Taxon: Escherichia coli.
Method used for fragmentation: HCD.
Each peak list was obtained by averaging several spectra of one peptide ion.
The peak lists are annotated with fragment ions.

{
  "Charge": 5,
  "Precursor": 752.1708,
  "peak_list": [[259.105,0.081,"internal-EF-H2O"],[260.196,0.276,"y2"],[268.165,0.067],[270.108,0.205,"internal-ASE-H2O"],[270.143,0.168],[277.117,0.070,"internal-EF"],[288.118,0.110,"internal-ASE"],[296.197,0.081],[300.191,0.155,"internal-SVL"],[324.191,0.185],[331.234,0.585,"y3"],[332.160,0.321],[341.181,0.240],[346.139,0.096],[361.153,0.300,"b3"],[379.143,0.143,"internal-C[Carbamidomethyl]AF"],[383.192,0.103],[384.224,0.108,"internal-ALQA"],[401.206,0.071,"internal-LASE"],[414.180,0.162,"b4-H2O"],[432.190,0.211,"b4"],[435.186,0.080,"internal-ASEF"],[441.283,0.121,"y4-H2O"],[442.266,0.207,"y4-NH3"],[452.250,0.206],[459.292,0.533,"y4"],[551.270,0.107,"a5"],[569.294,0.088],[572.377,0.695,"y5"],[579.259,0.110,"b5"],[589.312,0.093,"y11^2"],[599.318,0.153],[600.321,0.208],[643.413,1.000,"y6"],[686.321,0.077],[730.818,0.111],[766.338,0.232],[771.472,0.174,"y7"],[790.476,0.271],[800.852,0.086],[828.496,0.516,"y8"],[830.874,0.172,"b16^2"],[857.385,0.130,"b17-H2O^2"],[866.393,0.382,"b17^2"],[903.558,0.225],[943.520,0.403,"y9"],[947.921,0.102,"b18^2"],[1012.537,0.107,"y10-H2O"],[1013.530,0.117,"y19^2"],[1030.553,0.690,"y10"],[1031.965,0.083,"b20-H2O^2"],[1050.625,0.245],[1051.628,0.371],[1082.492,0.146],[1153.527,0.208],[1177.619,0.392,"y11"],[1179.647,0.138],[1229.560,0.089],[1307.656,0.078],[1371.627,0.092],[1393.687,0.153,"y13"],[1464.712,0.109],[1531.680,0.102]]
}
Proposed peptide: SLC[Carbamidomethyl]AFGGLDAVTHAMEAYVSVLASEFSDGQALQALK (0.99)
Monoisotopic mass: 3755.8175 Da
Matched intensity: 66%
Bonds covered: 17 of 35
Residues whose order the peaks leave open: S1-C3, G6-E16, V19-A23, S24-E25, L35-K36